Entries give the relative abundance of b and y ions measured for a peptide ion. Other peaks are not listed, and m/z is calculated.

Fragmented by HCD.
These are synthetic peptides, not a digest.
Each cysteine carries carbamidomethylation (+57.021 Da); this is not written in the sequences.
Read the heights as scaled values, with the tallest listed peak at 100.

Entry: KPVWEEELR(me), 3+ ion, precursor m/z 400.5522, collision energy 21
Peak: 189.135 / 31 <y1>
Peak: 226.155 / 30 <b2>
Peak: 256.155 / 17 <b4 2+>
Peak: 280.656 / 6 <y4 2+>
Peak: 302.219 / 71 <y2>
Peak: 320.676 / 9 <b5 2+>
Peak: 325.223 / 50 <b3>
Peak: 345.177 / 2 <y5 2+>
Peak: 385.198 / 7 <b6 2+>
Peak: 431.261 / 100 <y3>
Peak: 438.217 / 9 <y6 2+>
Peak: 449.719 / 3 <b7 2+>
Peak: 511.303 / 70 <b4>
Peak: 536.277 / 3 <y8 2+>
Peak: 560.304 / 97 <y4>
Peak: 640.345 / 59 <b5>
Peak: 689.346 / 17 <y5>
Peak: 769.388 / 18 <b6>
Peak: 875.426 / 1 <y6>
Peak: 898.430 / 4 <b7>

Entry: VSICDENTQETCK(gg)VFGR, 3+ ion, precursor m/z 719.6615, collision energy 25
Peak: 175.119 / 3 <y1>
Peak: 187.108 / 19 <b2>
Peak: 232.140 / 18 <y2>
Peak: 300.192 / 2 <b3>
Peak: 360.711 / 1 <y5 2+>
Peak: 379.209 / 28 <y3>
Peak: 440.727 / 4 <y6 2+>
Peak: 460.222 / 3 <b4>
Peak: 478.277 / 16 <y4>
Peak: 491.250 / 7 <y7 2+>
Peak: 555.772 / 3 <y8 2+>
Peak: 575.249 / 2 <b5>
Peak: 619.801 / 3 <y9 2+>
Peak: 670.325 / 8 <y10 2+>
Peak: 704.292 / 1 <b6>
Peak: 720.415 / 9 <y5>
Peak: 727.346 / 10 <y11 2+>
Peak: 791.868 / 13 <y12 2+>
Peak: 818.335 / 2 <b7>
Peak: 849.381 / 37 <y13 2+>
Peak: 880.446 / 15 <y6>
Peak: 919.383 / 2 <b8>
Peak: 929.396 / 100 <y14 2+>
Peak: 981.493 / 24 <y7>
Peak: 985.938 / 29 <y15 2+>
Peak: 1029.454 / 33 <y16 2+>
Peak: 1047.441 / 2 <b9>
Peak: 1110.536 / 18 <y8>
Peak: 1176.484 / 1 <b10>
Peak: 1238.595 / 9 <y9>
Peak: 1339.642 / 5 <y10>
Peak: 1453.685 / 3 <y11>

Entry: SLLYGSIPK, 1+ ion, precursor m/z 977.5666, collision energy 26
Peak: 201.123 / 8 <b2>
Peak: 244.166 / 66 <y2>
Peak: 314.207 / 42 <b3>
Peak: 357.250 / 34 <y3>
Peak: 444.282 / 15 <y4>
Peak: 477.271 / 29 <b4>
Peak: 501.303 / 37 <y5>
Peak: 534.292 / 37 <b5>
Peak: 621.324 / 100 <b6>
Peak: 664.366 / 37 <y6>
Peak: 734.408 / 59 <b7>
Peak: 777.451 / 14 <y7>

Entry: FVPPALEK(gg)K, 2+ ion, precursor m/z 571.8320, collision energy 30
Peak: 247.144 / 3 <b2>
Peak: 389.251 / 2 <y2>
Peak: 400.237 / 11 <y6 2+>
Peak: 448.764 / 100 <y7 2+>
Peak: 631.377 / 1 <y4>
Peak: 702.414 / 2 <y5>
Peak: 799.467 / 9 <y6>
Peak: 896.520 / 12 <y7>

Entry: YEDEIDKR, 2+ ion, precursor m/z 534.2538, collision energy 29
Peak: 175.119 / 10 <y1>
Peak: 293.113 / 33 <b2>
Peak: 303.214 / 66 <y2>
Peak: 388.201 / 28 <y6 2+>
Peak: 408.140 / 13 <b3>
Peak: 418.241 / 10 <y3>
Peak: 452.722 / 21 <y7 2+>
Peak: 531.325 / 11 <y4>
Peak: 537.183 / 9 <b4>
Peak: 660.367 / 18 <y5>
Peak: 765.294 / 10 <b6>
Peak: 775.394 / 100 <y6>
Peak: 904.437 / 35 <y7>